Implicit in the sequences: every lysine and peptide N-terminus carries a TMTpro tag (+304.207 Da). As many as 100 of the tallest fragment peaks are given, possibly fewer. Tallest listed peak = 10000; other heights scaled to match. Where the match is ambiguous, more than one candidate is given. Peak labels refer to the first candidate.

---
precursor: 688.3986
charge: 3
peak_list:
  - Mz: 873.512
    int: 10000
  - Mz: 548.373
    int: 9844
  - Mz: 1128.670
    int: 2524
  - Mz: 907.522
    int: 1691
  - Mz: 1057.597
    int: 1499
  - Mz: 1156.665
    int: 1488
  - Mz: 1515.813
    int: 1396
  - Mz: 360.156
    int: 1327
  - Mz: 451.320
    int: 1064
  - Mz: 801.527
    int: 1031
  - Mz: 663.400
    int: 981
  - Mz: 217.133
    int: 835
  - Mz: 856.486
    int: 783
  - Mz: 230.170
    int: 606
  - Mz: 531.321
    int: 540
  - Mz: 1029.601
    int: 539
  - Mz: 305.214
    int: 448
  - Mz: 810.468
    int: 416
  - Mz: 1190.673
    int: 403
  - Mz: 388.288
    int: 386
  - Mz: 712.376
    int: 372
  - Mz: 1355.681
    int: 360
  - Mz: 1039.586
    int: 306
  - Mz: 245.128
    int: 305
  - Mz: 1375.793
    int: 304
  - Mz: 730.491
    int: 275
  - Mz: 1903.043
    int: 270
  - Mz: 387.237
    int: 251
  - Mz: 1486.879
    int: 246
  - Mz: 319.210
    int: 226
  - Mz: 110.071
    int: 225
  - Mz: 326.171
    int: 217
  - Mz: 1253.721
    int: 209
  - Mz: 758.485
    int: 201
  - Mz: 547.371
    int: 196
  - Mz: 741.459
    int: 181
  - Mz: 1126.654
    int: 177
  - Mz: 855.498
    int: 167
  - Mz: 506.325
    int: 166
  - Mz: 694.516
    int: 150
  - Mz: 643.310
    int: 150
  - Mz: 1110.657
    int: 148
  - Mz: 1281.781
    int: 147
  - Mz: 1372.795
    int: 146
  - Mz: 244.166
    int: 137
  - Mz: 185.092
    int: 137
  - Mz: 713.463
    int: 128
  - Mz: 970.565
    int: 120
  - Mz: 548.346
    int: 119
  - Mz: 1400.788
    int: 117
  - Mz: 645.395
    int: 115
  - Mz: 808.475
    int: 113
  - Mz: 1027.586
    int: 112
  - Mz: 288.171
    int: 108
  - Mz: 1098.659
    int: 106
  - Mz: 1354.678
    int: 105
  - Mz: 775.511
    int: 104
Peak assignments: 451.320 = y_1; 548.373 = y_2; 663.400 = y_3; 810.468 = y_4; 907.522 = y_5; 1190.673 = y_8; 548.346 = b_2; 645.395 = b_3; 758.485 = b_4; 873.512 = b_5; 970.565 = b_6; 1057.597 = b_7; 1156.665 = b_8; 1253.721 = b_9; 1400.788 = b_10; 1515.813 = b_11; 531.321 = b_2-17; 741.459 = b_4-17; 855.498 = b_5-18; 856.486 = b_5-17; 1039.586 = b_7-18; 730.491 = a_4; 1029.601 = a_7; 1128.670 = a_8; 1372.795 = a_10; 185.092 = int PS; 217.133 = int PF-28; 245.128 = int PF; 326.171 = int PID; 360.156 = int PFD; 643.310 = int PSVPFD; 305.214 = tag ion
Suggested sequence: SRPIDPSVPFDPK
How sure: firm
Not ruled out: none in contention
Modified residues: only the fixed ones
Precursor mass error: +1.5 ppm
Explained intensity: 86%
Stretches of unproven order: S1-R2

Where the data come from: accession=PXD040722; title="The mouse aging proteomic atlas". The sample was taken from Mus musculus. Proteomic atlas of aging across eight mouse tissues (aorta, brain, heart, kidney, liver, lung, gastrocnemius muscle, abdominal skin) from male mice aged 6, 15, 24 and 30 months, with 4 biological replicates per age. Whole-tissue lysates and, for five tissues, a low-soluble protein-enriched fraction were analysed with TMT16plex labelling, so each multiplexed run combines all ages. Conditions of this sample: strain: C57BL/6J; genotype: wild type; mixed in run: ages 6, 15, 24 and 30 months. Proteolysis was carried out with trypsin. The mass spectrometer was Orbitrap Fusion Lumos.